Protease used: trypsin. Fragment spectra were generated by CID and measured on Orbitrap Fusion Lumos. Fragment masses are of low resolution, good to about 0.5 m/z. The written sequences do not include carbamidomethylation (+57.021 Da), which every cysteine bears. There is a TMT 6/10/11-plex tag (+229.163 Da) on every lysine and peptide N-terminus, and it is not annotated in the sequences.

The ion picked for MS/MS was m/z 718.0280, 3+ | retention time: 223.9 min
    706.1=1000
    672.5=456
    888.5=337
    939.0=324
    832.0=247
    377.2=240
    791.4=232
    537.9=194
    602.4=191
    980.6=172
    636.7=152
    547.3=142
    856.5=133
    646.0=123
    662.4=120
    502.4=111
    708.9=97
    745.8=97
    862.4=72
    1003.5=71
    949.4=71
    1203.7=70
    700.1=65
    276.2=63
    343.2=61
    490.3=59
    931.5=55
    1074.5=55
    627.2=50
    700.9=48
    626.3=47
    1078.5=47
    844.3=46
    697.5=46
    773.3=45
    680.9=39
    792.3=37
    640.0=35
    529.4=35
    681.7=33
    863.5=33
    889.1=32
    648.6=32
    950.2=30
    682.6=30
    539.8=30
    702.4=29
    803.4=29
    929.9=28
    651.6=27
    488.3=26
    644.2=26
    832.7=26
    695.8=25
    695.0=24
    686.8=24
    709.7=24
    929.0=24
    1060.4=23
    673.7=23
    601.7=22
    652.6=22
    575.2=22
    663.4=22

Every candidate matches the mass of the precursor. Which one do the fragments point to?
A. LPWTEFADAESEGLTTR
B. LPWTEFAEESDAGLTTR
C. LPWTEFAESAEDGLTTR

C, which is LPWTEFAESAEDGLTTR. A count of matched b and y ions gives 13 for A, 15 for B and 18 for C.

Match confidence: very strong, 99%
Ion assignments: [(672.5, "b10-H2O++"), (888.5, "b14++"), (939.0, "b15++"), (832.0, "b13++"), (377.2, "y3"), (791.4, "y7"), (537.9, "b7++"), (602.4, "b8++"), (980.6, "b16-H2O++"), (636.7, "b9-H2O++"), (547.3, "y5"), (856.5, "b5"), (646.0, "b9++"), (662.4, "y6"), (502.4, "b6++"), (745.8, "b11++"), (862.4, "y8"), (1003.5, "b6"), (949.4, "y9"), (1203.7, "b8"), (276.2, "y2"), (343.2, "b1"), (490.3, "y4"), (931.5, "y9-H2O"), (1074.5, "b7"), (626.3, "b3"), (1078.5, "y10"), (773.3, "y7-H2O"), (792.3, "y7 isotope"), (863.5, "y8 isotope"), (539.8, "y10++"), (803.4, "b12++"), (575.2, "y11++"), (663.4, "y6 isotope")]